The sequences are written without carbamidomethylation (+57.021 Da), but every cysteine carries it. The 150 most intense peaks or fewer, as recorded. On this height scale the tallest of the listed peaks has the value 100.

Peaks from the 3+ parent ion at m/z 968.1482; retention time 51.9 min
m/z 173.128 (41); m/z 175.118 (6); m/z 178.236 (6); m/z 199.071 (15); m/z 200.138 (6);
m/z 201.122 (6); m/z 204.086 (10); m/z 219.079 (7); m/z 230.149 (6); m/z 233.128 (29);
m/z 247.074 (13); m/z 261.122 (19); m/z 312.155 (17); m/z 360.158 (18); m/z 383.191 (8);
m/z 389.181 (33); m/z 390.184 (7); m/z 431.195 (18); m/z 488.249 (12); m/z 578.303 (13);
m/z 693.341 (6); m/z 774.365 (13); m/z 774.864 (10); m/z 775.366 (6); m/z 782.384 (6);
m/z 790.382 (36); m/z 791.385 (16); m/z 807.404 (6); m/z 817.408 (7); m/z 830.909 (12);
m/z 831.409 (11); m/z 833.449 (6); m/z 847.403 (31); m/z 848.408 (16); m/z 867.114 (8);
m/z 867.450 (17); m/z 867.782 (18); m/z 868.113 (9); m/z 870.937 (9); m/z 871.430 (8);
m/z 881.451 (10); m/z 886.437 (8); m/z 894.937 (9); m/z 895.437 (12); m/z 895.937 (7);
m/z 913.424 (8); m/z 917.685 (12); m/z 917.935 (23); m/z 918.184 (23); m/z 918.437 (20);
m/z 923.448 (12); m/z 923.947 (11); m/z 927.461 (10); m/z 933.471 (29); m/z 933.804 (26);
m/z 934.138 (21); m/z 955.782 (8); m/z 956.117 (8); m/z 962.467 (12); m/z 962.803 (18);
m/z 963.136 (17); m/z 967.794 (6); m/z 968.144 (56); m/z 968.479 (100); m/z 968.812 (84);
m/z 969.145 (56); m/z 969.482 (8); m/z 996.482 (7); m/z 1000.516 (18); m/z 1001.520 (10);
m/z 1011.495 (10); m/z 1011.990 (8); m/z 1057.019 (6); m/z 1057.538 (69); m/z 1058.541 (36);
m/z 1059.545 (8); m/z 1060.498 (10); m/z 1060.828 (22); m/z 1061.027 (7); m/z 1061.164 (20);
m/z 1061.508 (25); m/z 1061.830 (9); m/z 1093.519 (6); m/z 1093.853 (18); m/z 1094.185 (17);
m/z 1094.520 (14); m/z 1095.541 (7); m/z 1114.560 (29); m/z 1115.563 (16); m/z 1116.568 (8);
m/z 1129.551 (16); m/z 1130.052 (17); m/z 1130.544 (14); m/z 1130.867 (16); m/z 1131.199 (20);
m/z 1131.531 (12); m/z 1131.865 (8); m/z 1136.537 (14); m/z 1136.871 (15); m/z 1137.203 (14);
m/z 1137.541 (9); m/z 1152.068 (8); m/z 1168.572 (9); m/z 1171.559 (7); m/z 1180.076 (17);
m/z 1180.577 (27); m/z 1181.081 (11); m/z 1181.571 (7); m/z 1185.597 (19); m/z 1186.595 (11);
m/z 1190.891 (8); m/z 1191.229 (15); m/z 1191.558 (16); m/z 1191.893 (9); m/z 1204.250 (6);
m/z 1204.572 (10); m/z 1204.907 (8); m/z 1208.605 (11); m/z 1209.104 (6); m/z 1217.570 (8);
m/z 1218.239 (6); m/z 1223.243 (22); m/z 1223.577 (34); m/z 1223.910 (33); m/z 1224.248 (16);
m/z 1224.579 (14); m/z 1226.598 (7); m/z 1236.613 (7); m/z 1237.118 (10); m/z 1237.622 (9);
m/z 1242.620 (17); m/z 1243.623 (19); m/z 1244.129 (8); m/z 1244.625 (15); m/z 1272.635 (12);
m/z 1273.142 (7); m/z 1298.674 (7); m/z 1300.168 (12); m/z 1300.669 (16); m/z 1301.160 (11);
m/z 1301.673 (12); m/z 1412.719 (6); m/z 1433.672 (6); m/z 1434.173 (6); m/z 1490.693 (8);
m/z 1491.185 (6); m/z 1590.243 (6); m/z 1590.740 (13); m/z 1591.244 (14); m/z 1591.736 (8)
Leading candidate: unassigned

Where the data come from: Source organism: Arabidopsis thaliana. The study investigates how N-glycosylation of the plant receptor kinase MIK2 promotes recognition of SCOOP peptides and co-receptor BAK1 binding. MIK2-HA was immunopurified from transgenic Arabidopsis seedlings and its N-glycosylation sites were mapped by LC-MS/MS; a single run is provided. Sample conditions: material: seedlings, MIK2-HA gel band; genotype: 35S::MIK2-HA overexpression; time: 2 weeks; medium: 1/2 MS plates; extract: anti-HA immunoprecipitation, in-gel trypsin digest. Proteins were subjected to digestion with trypsin. How were the spectra acquired? On Orbitrap Fusion Lumos, using HCD.